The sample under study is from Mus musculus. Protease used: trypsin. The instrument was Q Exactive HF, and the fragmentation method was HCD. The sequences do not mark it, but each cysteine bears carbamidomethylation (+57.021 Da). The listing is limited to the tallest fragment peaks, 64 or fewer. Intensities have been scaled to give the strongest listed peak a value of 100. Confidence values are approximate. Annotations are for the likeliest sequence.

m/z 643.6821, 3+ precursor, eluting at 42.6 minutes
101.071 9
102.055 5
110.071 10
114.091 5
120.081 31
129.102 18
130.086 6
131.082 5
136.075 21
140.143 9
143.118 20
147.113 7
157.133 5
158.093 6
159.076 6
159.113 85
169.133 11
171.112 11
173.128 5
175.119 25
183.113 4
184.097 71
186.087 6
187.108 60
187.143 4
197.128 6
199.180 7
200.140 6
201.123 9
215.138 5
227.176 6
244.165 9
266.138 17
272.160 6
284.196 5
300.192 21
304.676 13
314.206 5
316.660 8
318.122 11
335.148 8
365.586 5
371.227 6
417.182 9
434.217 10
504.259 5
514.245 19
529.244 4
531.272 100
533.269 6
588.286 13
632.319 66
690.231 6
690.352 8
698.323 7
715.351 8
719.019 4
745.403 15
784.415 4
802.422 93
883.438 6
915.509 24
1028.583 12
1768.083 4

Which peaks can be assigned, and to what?
y1 at 175.119, y2 at 335.148, y3 at 434.217, y4 at 531.272, y4++ at 266.138, y5 at 632.319, y5++ at 316.660, y6 at 745.403, y7 at 802.422, y8 at 915.509, y9 at 1028.583, b2 at 187.108, b3 at 300.192, b4 at 371.227, y1-NH3 at 158.093, y2-NH3 at 318.122, y4-NH3 at 514.245, y7-H2O at 784.415, b8-H2O at 883.438, a2 at 159.113, internal LG-CO at 143.118, internal PV-CO at 169.133, internal LG at 171.112, internal AN at 186.087, internal IT-CO at 187.143, internal PV at 197.128, internal LL-CO at 199.180, internal IT at 215.138, internal LL at 227.176, internal GIT at 272.160, internal VLA at 284.196, internal GMK[+100.0160] at 417.182

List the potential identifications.
SVLANGMK[+100.0160]LLGITPVCR
Match probability: 99%
Runners-up: none in contention

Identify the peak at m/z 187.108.
The peak at m/z 187.108 is b2: the first 2 residues (SV), charge 1+.

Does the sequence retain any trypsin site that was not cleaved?
Zero.